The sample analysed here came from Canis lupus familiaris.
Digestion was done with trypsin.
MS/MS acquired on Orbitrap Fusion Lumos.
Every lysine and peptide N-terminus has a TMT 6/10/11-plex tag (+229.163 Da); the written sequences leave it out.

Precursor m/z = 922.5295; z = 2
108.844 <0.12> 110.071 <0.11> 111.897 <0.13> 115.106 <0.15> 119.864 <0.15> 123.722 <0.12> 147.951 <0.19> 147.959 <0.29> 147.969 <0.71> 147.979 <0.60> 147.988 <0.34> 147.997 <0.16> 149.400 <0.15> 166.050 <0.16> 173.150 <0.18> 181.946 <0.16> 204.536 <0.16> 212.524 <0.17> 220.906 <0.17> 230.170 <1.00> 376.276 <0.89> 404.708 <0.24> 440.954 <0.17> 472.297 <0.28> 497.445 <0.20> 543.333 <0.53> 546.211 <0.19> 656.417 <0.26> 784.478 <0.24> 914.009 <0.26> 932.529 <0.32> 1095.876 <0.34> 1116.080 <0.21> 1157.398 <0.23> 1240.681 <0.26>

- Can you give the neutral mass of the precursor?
  By the relation M = (m/z − 1.00728) × 2, M is 1843.044 Da.

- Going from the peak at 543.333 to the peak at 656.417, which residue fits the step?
  Taking the difference yields 113.084, in agreement with leucine or isoleucine (L/I), residue mass 113.084.

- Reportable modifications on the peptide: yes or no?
  No modifications to list.

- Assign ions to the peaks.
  {"376.276": "y1 +K", "932.529": "y6", "472.297": "b2 +LE", "543.333": "b3 +A", "656.417": "b4 +L", "784.478": "b5 +Q", "1240.681": "b9", "914.009": "parent-NH3^2", "230.170": "cleaved tag"}

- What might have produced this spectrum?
  LEALQQAQEIDK (confident)

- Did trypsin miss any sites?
  No missed cleavages.